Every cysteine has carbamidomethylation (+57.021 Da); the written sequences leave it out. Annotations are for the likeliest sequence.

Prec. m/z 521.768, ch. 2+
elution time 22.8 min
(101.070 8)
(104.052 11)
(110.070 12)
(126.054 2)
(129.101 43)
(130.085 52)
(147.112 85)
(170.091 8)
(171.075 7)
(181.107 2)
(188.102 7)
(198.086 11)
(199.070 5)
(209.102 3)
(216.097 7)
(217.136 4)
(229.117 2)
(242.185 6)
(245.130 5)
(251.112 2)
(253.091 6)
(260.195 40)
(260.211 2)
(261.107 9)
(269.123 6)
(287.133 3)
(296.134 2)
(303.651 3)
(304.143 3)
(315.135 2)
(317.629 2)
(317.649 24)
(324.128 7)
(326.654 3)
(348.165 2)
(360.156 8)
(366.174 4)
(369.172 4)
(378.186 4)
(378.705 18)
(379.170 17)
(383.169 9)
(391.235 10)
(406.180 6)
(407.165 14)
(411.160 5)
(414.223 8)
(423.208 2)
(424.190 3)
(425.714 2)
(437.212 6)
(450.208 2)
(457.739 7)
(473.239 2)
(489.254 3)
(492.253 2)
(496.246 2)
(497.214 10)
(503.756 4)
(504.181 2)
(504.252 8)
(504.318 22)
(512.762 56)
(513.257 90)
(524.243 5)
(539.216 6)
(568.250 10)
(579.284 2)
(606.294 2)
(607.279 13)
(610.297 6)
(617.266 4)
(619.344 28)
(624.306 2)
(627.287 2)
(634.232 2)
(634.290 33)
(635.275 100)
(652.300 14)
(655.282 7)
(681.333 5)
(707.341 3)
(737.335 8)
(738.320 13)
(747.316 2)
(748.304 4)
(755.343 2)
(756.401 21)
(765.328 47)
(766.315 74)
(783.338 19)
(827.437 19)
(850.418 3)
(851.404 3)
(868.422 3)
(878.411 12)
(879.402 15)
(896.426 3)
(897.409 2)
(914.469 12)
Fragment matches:
y(1) 147.112
y(2) 260.195
y(3) 391.235
y(4) 504.318
y(5) 619.344
y(6) 756.401
y(6)^2 378.705
y(7) 827.437
y(7)^2 414.223
y(8) 914.469
y(8)^2 457.739
b(2) 216.097
b(3) 287.133
b(4) 424.190
b(5) 539.216
b(6) 652.300
b(6)^2 326.654
b(7) 783.338
b(8) 896.426
y(1)-H2O 129.101
y(1)-NH3 130.085
y(2)-H2O 242.185
b(2)-H2O 198.086
b(2)-NH3 199.070
b(3)-H2O 269.123
b(4)-H2O 406.180
b(4)-NH3 407.165
b(5)-H2O^2 261.107
b(6)-H2O 634.290
b(6)-NH3 635.275
b(6)-H2O^2 317.649
b(7)-H2O 765.328
b(7)-NH3 766.315
b(7)-H2O^2 383.169
b(8)-H2O 878.411
b(8)-NH3 879.402
a(1) 101.070
a(2) 188.102
a(6) 624.306
a(7) 755.343
precursor-H2O^2 512.762
precursor-NH3^2 513.257
internal AH-CO 181.107
internal AH 209.102
internal LM-CO 217.136
internal DL 229.117
internal LM 245.130
internal HD 253.091
internal SAH 296.134
internal AHD 324.128
internal DLM 360.156
internal HDL 366.174
internal SAHD 411.160
internal AHDL 437.212
internal DLMI 473.239
internal HDLM 497.214
immonium M 104.052
immonium H 110.070
Shortlist:
- QSAHDLMIK (99%)
PTMs: none
Calculated monoisotopic mass: 1041.5277 Da
Share of listed intensity explained: 85%
Bonds covered: 8 of 8
Source protein: Uncharacterized protein (Fjoh_0504, A5FMM2)
Location: 283-291
Measured neutral mass: 1041.521 Da
Order not shown by the fragments: none

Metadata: organism=Flavobacterium johnsoniae UW101. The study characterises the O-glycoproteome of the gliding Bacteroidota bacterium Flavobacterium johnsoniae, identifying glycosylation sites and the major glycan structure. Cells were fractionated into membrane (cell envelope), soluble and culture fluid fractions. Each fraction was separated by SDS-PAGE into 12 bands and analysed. Experimental condition: strain: UW101; material: soluble fraction; extract: SDS-PAGE gel bands, trypsin digest. Peptides were generated by digestion with trypsin. Recorded on Orbitrap Fusion Lumos.